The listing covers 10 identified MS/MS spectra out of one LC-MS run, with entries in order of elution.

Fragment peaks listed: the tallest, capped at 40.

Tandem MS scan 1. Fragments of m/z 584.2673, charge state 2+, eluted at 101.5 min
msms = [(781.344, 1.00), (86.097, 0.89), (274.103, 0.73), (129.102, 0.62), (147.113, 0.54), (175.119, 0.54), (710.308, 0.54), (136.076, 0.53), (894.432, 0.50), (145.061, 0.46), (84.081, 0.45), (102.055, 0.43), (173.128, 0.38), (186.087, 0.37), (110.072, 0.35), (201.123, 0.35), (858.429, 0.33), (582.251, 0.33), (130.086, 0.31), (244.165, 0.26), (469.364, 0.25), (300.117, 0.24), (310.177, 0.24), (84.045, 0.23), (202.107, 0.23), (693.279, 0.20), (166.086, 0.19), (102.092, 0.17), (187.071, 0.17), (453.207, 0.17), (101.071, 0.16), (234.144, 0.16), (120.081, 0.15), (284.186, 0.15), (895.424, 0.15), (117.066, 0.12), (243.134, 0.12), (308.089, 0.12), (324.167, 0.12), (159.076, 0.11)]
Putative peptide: SGELAQEYDR
Est. probability: 99%
Monoisotopic mass: 1166.5204 Da
Precursor neutral mass: 1166.520 Da
Stretches of unproven order: S1-G2, Y8-D9
Labelled peaks: Imm-E-H2O = 84.05 | Imm-L/I = 86.10 | Imm-Q = 101.07 | Imm-E = 102.06 | a2 = 117.07 | Imm-Y = 136.08 | b2 = 145.06 | int GE-CO = 159.08 | y1 = 175.12 | int GE = 187.07 | int EL = 243.13 | b3 = 274.10 | y3 = 453.21 | y4 = 582.25 | y5-NH3 = 693.28 | y5 = 710.31 | y6 = 781.34 | y7 = 894.43

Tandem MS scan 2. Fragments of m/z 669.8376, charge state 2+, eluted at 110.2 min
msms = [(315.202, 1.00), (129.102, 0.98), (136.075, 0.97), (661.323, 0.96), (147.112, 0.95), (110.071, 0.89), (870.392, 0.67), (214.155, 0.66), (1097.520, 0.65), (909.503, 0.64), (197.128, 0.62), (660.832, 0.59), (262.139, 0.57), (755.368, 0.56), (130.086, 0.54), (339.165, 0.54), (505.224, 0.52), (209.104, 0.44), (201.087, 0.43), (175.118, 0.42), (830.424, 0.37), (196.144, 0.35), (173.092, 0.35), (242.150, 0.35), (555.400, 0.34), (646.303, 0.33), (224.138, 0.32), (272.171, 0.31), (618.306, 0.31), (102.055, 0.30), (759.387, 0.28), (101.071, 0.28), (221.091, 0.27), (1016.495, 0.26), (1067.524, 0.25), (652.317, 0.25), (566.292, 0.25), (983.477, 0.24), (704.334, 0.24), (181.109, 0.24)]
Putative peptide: QLNIDHLNEDK
Est. probability: 99%
Monoisotopic mass: 1337.6575 Da
Precursor neutral mass: 1337.661 Da
Stretches of unproven order: Q1-L2, N8-E9
Labelled peaks: a1 = 101.07 | Imm-E = 102.06 | Imm-H = 110.07 | y1-H2O = 129.10 | y1-NH3 = 130.09 | y1 = 147.11 | a2 = 214.16 | b2-H2O = 224.14 | b2 = 242.15 | y2 = 262.14 | b3-NH3 = 339.17 | y4 = 505.22 | b5-H2O = 566.29 | y5 = 618.31 | precursor-H2O^2+ = 660.83 | precursor-NH3^2+ = 661.32 | b6-NH3 = 704.33 | y6 = 755.37 | y7 = 870.39 | y8 = 983.48 | y9 = 1097.52
Probable second peptide in the scan: YGTGEALESDPAK/2 at m/z 669.31, with b2 = 221.09 | y3 = 315.20 | y6 = 646.30 | y7 = 759.39 | y8 = 830.42

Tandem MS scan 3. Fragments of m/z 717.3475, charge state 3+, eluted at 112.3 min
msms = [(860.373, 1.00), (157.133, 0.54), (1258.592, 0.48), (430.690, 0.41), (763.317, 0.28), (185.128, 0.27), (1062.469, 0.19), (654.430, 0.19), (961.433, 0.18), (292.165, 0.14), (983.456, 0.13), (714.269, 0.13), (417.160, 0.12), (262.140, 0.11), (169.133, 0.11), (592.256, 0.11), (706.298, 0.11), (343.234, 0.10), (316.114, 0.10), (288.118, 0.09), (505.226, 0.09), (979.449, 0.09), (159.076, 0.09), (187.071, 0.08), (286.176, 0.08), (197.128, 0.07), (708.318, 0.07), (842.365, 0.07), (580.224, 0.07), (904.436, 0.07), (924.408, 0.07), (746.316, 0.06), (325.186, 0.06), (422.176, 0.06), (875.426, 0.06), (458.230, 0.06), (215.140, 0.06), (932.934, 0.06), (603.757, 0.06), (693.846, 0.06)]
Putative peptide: ALTGEEYKPVTTPGNSGGEDK
Est. probability: 99%
Monoisotopic mass: 2149.0175 Da
Precursor neutral mass: 2149.021 Da
Stretches of unproven order: A1-L2, G4-Y7, P9-V10, G17-E19, D20-K21
Labelled peaks: a2 = 157.13 | int TG = 159.08 | int PV-CO = 169.13 | b2 = 185.13 | int GE = 187.07 | int PV = 197.13 | int LT = 215.14 | y2 = 262.14 | b3 = 286.18 | y6-NH3^2+ = 288.12 | int YK = 292.17 | int GEE = 316.11 | b4-H2O = 325.19 | int TGEE = 417.16 | y9-NH3^2+ = 422.18 | y9^2+ = 430.69 | y5 = 505.23 | y6 = 592.26 | y14^2+ = 693.85 | y7 = 706.30 | y8 = 763.32 | y9-H2O = 842.37 | y9 = 860.37 | y18^2+ = 932.93 | y19^2+ = 983.46 | y11 = 1062.47 | y13 = 1258.59

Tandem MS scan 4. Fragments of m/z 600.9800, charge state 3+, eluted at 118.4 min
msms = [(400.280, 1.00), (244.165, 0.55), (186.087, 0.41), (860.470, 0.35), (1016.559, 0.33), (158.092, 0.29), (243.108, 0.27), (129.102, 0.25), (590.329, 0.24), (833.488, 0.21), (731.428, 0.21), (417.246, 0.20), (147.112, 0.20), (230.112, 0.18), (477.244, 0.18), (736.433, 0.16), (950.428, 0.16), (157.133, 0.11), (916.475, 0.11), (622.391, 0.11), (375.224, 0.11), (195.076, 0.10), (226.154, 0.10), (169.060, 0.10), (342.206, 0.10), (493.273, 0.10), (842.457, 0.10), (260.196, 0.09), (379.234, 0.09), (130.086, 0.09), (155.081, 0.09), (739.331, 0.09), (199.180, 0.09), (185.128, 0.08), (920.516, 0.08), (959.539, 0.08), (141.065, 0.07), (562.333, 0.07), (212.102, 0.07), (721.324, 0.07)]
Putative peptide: TQDANHTLSPGGPPAIPK
Est. probability: 90%
Monoisotopic mass: 1799.9166 Da
Precursor neutral mass: 1799.918 Da
Stretches of unproven order: T1-Q2, D3-L8, P13-I16
Labelled peaks: y1-H2O = 129.10 | y1-NH3 = 130.09 | y1 = 147.11 | b2-H2O = 212.10 | y2-H2O = 226.15 | b2 = 230.11 | y2 = 244.17 | int PPAI = 379.23 | y9^2+ = 417.25 | int PGGPPA = 477.24 | y6 = 622.39 | y8 = 736.43 | y9 = 833.49 | y10 = 920.52 | b9-H2O = 950.43
Probable second peptide in the scan: NAGVEGSLVVEK/2 at m/z 601.32, with b2 = 186.09 | b3 = 243.11 | y3 = 375.22 | y7 = 731.43 | y8 = 860.47 | y9 = 959.54 | y10 = 1016.56

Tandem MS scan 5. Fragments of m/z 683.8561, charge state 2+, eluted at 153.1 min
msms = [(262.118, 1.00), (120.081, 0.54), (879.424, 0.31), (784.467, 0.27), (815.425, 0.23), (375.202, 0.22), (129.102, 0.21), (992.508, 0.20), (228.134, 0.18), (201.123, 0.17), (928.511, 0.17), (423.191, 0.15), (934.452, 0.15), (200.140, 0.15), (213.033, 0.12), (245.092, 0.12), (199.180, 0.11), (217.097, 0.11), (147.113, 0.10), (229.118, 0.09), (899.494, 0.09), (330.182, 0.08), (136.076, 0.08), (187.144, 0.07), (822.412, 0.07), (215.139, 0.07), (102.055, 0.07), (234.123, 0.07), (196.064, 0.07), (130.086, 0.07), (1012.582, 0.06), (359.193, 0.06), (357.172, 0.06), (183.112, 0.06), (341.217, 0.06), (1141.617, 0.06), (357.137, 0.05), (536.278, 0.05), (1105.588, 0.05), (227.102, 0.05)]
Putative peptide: FNILGTNAIM(ox)EK
Est. probability: 99%
Monoisotopic mass: 1365.6962 Da
Precursor neutral mass: 1365.698 Da
Stretches of unproven order: F1-N2, G5-A8, M10-E11
Labelled peaks: Imm-E = 102.06 | Imm-F = 120.08 | y1-H2O = 129.10 | y1-NH3 = 130.09 | y1 = 147.11 | int NI-CO = 200.14 | int NI = 228.13 | a2 = 234.12 | b2-NH3 = 245.09 | b2 = 262.12 | int NIL = 341.22 | y3-CH4SO = 359.19 | b3 = 375.20 | y3 = 423.19 | y4 = 536.28 | y8-CH4SO = 815.43 | y8 = 879.42 | y9-CH4SO = 928.51 | y9 = 992.51 | y10 = 1105.59

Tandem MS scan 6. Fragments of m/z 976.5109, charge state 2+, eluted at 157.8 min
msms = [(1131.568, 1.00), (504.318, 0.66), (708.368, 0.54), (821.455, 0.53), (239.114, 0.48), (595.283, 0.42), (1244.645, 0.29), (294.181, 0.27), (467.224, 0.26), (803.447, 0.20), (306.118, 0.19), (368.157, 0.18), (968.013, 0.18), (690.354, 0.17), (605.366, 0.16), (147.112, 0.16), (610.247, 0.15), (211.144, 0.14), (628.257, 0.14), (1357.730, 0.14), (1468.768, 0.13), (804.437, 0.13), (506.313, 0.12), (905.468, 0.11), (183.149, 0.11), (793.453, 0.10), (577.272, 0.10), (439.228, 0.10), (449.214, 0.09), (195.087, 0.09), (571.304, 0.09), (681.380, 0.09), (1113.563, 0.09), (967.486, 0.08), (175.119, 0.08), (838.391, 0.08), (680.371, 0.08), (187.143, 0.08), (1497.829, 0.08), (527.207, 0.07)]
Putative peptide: HTEVQIIPENGETPLFK
Est. probability: 99%
Monoisotopic mass: 1951.0051 Da
Precursor neutral mass: 1951.007 Da
Stretches of unproven order: H1-T2, P8-E9, N10-E12, P14-L15
Labelled peaks: y1 = 147.11 | int IP-CO = 183.15 | int IP = 211.14 | b2 = 239.11 | y2 = 294.18 | b3 = 368.16 | a4 = 439.23 | b4-H2O = 449.21 | b4 = 467.22 | y4 = 504.32 | int PENGE = 527.21 | b5-H2O = 577.27 | b5 = 595.28 | y5 = 605.37 | int PENGET = 628.26 | a6 = 680.37 | b6-H2O = 690.35 | b6 = 708.37 | a7 = 793.45 | b7-H2O = 803.45 | b7 = 821.46 | y8 = 905.47 | y10-H2O = 1113.56 | y10 = 1131.57 | y11 = 1244.65 | y12 = 1357.73 | y13-NH3 = 1468.77

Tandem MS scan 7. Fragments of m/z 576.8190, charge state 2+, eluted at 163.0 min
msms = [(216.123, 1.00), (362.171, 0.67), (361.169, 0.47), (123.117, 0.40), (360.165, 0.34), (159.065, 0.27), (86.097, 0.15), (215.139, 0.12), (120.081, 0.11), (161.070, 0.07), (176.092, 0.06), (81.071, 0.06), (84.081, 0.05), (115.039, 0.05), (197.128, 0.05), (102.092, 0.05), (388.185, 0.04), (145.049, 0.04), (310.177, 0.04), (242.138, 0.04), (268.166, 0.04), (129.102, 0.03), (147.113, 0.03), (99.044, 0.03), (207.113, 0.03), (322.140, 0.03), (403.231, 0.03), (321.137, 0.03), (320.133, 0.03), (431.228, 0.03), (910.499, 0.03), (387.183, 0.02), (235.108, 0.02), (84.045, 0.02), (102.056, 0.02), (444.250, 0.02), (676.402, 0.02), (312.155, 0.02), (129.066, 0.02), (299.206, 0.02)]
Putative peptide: EISFVPGLYK
Est. probability: 90%
Monoisotopic mass: 1151.6227 Da
Precursor neutral mass: 1151.623 Da
Stretches of unproven order: E1-I2, S3-F4, V5-L8
Labelled peaks: Imm-E-H2O = 84.05 | Imm-K-NH3 = 84.08 | Imm-L/I = 86.10 | a1 = 102.06 | Imm-F = 120.08 | y1-H2O = 129.10 | y1 = 147.11 | a2 = 215.14 | y2 = 310.18 | b3-H2O = 312.16 | y6 = 676.40 | y8 = 910.50

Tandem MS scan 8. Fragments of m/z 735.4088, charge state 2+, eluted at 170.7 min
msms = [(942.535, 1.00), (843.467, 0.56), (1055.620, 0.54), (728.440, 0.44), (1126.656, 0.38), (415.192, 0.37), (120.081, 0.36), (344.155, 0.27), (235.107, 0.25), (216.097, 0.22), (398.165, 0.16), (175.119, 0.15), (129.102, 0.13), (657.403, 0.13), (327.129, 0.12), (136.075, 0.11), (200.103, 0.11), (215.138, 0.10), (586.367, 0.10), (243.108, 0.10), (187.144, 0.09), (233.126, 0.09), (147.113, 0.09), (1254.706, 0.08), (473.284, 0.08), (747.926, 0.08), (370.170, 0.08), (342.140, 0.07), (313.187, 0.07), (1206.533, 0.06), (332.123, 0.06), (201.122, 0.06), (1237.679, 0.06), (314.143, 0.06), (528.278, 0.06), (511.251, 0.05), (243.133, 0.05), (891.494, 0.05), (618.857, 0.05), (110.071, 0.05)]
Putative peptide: TNQAIVDAALNALR
Est. probability: 99%
Monoisotopic mass: 1468.7998 Da
Precursor neutral mass: 1468.803 Da
Stretches of unproven order: T1-N2, N11-L13
Labelled peaks: y1 = 175.12 | int QA = 200.10 | b2 = 216.10 | int NQ = 243.11 | int QAI = 313.19 | int NQA = 314.14 | b3-NH3 = 327.13 | b3 = 344.16 | b4-NH3 = 398.17 | b4 = 415.19 | y4 = 473.28 | b5-NH3 = 511.25 | b5 = 528.28 | y5 = 586.37 | y12-H2O^2+ = 618.86 | y6 = 657.40 | y7 = 728.44 | y8 = 843.47 | y9 = 942.54 | y10 = 1055.62 | y11 = 1126.66 | y12-NH3 = 1237.68 | y12 = 1254.71

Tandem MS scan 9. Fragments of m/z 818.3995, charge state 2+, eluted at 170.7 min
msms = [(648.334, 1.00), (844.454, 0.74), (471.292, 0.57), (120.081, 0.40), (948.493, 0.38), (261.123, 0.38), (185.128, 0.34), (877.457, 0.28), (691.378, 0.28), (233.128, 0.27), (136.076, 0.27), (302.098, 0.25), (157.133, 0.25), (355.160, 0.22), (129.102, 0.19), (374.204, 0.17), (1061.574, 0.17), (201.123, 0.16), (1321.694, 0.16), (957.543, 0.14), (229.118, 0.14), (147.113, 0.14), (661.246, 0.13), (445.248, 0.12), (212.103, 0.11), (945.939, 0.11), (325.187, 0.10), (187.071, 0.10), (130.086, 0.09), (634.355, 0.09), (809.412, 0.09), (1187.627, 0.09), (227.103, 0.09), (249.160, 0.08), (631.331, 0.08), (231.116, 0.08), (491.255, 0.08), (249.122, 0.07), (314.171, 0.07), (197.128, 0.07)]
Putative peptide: DGEFTEIPVPEQFK
Est. probability: 90%
Monoisotopic mass: 1634.7828 Da
Precursor neutral mass: 1634.784 Da
Stretches of unproven order: D1-E3, T5-E6, P8-V9, P10-F13
Labelled peaks: Imm-F = 120.08 | y1-H2O = 129.10 | y1-NH3 = 130.09 | y1 = 147.11 | b3 = 302.10 | int PEQ = 355.16 | y5 = 648.33 | b6-H2O = 661.25 | y7 = 844.45 | y8 = 957.54 | y10 = 1187.63
Probable second peptide in the scan: IAEPYIAWGYPNLK/2 at m/z 817.93, with b2 = 185.13 | b3 = 314.17 | y4 = 471.29 | y5 = 634.36 | y6 = 691.38 | y7 = 877.46 | y8 = 948.49 | y9 = 1061.57 | y11 = 1321.69

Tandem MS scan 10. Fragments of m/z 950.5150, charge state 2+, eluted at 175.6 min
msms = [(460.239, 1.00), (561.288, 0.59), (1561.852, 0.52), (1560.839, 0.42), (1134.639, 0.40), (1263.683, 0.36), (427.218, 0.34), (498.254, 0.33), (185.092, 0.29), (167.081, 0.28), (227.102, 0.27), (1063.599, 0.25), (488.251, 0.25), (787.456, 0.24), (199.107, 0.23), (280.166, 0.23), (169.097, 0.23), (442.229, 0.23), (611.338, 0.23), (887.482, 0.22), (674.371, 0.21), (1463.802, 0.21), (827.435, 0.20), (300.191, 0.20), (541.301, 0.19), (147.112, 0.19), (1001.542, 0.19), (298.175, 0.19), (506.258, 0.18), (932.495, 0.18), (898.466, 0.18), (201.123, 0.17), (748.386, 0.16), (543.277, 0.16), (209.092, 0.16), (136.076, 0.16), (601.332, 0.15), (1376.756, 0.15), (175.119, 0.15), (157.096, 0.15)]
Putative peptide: EPLPSLEAIYLITPTDK
Est. probability: 90%
Monoisotopic mass: 1899.0241 Da
Precursor neutral mass: 1899.015 Da
Stretches of unproven order: E1-P2, I9-Y10, P14-D16
Labelled peaks: Imm-Y = 136.08 | y1 = 147.11 | int PS-CO = 157.10 | int PS-H2O = 167.08 | int PS = 185.09 | a2 = 199.11 | int SL = 201.12 | b2-H2O = 209.09 | b2 = 227.10 | int LPS-H2O = 280.17 | int LPS = 298.18 | int PSLE = 427.22 | y4-H2O = 442.23 | y4 = 460.24 | int PSLEA = 498.25 | b5-H2O = 506.26 | y5-H2O = 543.28 | y5 = 561.29 | int PSLEAI = 611.34 | y6 = 674.37 | b7-H2O = 748.39 | y7 = 787.46 | y9 = 1063.60 | y10 = 1134.64 | y11 = 1263.68 | y12 = 1376.76 | y13 = 1463.80 | y14 = 1560.84 | y14 iso1 = 1561.85

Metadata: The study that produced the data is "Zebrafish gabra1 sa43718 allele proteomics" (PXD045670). Sample from Danio rerio. Proteomics of whole brain homogenates from zebrafish larvae carrying the gabra1 sa43718 nonsense allele compared with wildtype siblings. Pools of nine brains per genotype with two biological replicates were analysed to find proteins with abnormal expression after loss of gabra1 function. Conditions of this sample: material: whole brain homogenate. Enzyme used for proteolysis: trypsin. Which instrument? Q Exactive.